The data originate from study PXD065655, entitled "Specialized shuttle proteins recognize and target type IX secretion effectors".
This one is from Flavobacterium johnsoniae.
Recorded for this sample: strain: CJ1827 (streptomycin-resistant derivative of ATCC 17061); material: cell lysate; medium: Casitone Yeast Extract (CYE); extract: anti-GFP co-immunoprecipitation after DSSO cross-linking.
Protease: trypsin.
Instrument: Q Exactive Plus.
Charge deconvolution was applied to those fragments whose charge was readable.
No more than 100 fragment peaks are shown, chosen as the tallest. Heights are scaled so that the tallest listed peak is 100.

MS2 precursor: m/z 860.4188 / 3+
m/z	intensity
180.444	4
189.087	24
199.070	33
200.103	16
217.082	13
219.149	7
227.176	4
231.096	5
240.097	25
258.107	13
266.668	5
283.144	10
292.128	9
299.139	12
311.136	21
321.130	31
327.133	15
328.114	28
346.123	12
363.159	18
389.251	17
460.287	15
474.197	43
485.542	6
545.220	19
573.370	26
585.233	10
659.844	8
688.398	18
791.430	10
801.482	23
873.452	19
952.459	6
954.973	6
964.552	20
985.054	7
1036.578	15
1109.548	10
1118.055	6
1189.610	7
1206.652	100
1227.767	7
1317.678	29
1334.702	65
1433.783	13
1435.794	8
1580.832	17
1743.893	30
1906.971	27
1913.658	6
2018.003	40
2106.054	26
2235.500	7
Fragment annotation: 1206.652 = y11; 1334.702 = y12; 2018.003 = y17-NH3; 199.070 = b2-H2O; 1743.893 = y15; 1317.678 = y12-NH3; 328.114 = b3-H2O; 1906.971 = y16; 573.370 = y5; 2106.054 = y18; 240.097 = EQ-H2O internal; 189.087 = a2; 801.482 = y7; 311.136 = YF internal; 964.552 = y8; 545.220 = b5; 688.398 = y6; 1580.832 = y14; 389.251 = y3; 200.103 = QA internal; 460.287 = y4; 327.133 = YY internal; 258.107 = EQ internal; 1433.783 = y13; 217.082 = b2; 346.123 = b3; 299.139 = YY-CO internal; 283.144 = YF-CO internal; 292.128 = QY internal; 1189.610 = y11-NH3; 231.096 = TE internal
Matches: {"DTEQAQYYFVQGNAYLDLANKK": "very strong"}
PTMs: none; Monoisotopic mass: 2578.2340 Da; Precursor error: +0.2 ppm; Matched intensity: 75%; Precursor neutral mass: 2578.235 Da